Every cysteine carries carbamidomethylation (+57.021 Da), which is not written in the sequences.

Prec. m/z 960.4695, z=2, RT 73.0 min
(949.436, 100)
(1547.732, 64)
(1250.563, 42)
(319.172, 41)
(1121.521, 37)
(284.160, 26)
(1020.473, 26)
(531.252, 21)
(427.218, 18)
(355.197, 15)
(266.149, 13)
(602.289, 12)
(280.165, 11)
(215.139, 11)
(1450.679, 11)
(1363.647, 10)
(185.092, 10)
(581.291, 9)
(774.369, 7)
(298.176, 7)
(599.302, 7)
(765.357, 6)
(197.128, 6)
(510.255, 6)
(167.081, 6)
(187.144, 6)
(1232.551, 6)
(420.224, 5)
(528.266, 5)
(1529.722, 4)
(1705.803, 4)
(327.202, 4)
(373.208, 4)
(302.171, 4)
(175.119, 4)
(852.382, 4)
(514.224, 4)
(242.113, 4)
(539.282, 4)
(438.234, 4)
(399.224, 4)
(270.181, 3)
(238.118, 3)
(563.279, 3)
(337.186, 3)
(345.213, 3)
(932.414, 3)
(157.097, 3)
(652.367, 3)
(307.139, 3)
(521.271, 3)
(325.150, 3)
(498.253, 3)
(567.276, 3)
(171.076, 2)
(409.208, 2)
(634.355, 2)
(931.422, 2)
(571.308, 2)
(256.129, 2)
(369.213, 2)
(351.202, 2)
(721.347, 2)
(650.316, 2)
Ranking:
1. LTSAPSIETAPSYAPDGSR (very high)
Molecular formula: C82H130N22O31; Theoretical neutral mass: 1918.9272 Da; Explained intensity: 87%; Source protein: Tol-Pal system protein TolB (tolB, Q5LNU4); Organism: Ruegeria pomeroyi; Measured neutral mass: 1918.924 Da; Residues whose order the peaks leave open: L1-T2, P15-D16, G17-S18
Annotated peaks:
(949.436, 100) [y9]
(1547.732, 64) [y15]
(1250.563, 42) [y12]
(319.172, 41) [y3]
(1121.521, 37) [y11]
(284.160, 26) [b3-H2O]
(1020.473, 26) [y10]
(531.252, 21) [y5]
(427.218, 18) [PSIE internal]
(355.197, 15) [b4-H2O]
(266.149, 13) [unknown]
(602.289, 12) [y6]
(280.165, 11) [PSI-H2O internal]
(215.139, 11) [b2]
(1450.679, 11) [y14]
(1363.647, 10) [y13]
(185.092, 10) [PS internal]
(581.291, 9) [unknown]
(774.369, 7) [y15++]
(298.176, 7) [PSI internal]
(599.302, 7) [PSIETA internal]
(765.357, 6) [y7]
(197.128, 6) [b2-H2O]
(510.255, 6) [unknown]
(167.081, 6) [PS-H2O internal]
(187.144, 6) [a2]
(1232.551, 6) [y12-H2O]
(420.224, 5) [unknown]
(528.266, 5) [PSIET internal]
(1529.722, 4) [y15-H2O]
(1705.803, 4) [y17]
(327.202, 4) [unknown]
(373.208, 4) [b4]
(302.171, 4) [b3]
(175.119, 4) [y1]
(852.382, 4) [y8]
(514.224, 4) [y5-NH3]
(242.113, 4) [unknown]
(539.282, 4) [b6-H2O]
(438.234, 4) [unknown]
(399.224, 4) [unknown]
(270.181, 3) [unknown]
(238.118, 3) [SAP-H2O internal]
(563.279, 3) [unknown]
(337.186, 3) [unknown]
(345.213, 3) [a4]
(932.414, 3) [y9-NH3]
(157.097, 3) [PS-CO internal]
(652.367, 3) [b7-H2O]
(307.139, 3) [unknown]
(521.271, 3) [unknown]
(325.150, 3) [unknown]
(498.253, 3) [unknown]
(567.276, 3) [unknown]
(171.076, 2) [unknown]
(409.208, 2) [unknown]
(634.355, 2) [unknown]
(931.422, 2) [y9-H2O]
(571.308, 2) [unknown]
(256.129, 2) [SAP internal]
(369.213, 2) [APSI internal]
(351.202, 2) [unknown]
(721.347, 2) [unknown]
(650.316, 2) [unknown]

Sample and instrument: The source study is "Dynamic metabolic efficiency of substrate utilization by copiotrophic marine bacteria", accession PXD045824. Organisms in this study: Alteromonas macleodii and Ruegeria pomeroyi DSS-3. Sample conditions: strain: DSS-3; material: cells; medium: acetate. The digestion used trypsin. Measurements were performed with Orbitrap Fusion as the instrument.